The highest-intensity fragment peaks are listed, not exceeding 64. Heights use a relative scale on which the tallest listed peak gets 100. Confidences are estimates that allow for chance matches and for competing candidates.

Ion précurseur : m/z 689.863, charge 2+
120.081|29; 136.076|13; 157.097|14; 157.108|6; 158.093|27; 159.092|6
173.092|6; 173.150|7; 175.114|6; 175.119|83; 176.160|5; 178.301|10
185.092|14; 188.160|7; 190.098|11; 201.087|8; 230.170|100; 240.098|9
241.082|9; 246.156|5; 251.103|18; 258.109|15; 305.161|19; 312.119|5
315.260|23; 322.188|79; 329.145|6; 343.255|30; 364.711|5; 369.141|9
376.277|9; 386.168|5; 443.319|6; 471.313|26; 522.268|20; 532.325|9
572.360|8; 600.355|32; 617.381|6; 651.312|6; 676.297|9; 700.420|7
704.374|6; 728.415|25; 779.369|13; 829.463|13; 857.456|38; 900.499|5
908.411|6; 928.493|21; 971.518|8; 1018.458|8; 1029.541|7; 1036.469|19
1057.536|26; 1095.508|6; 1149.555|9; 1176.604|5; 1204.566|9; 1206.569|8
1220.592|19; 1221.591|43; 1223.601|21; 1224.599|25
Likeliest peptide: (tmt)-LQEQEAEFR (confidence 99%)
Mods: a TMT 6/10/11-plex tag on the N-terminus | Monoisotopic mass: 1377.7091 Da | Cleavages seen: 8 of 8 | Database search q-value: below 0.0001 | Protein: Rootletin (Crocc, Q8CJ40) | Measured neutral mass: 1377.711 Da
Identified fragments: 120.08: imm. F, 157.11: y(1)-H2O, 158.09: y(1)-NH3, 173.09: internal EA-CO, 175.12: y(1), 201.09: internal EA, 230.17: intact tag, 240.10: internal QE-H2O, 258.11: internal QE, 305.16: y(2)-NH3, 315.26: a(1), 322.19: y(2), 329.15: internal QEA, 343.26: b(1), 386.17: internal QEQ, 443.32: a(2), 471.31: b(2), 522.27: y(4), 572.36: a(3), 600.36: b(3), 651.31: y(5), 700.42: a(4), 728.42: b(4), 779.37: y(6), 829.46: a(5), 857.46: b(5), 900.50: a(6), 908.41: y(7), 928.49: b(6), 1018.46: y(8)-H2O, 1029.54: a(7), 1036.47: y(8), 1057.54: b(7)

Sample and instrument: The biological material was derived from Mus musculus. Experimental condition: material: spinal cord, Triton X-100 insoluble fraction; extract: 0.5% Triton X-100 insoluble fraction. Proteins were proteolysed with trypsin. Source instrument: Orbitrap Fusion Lumos.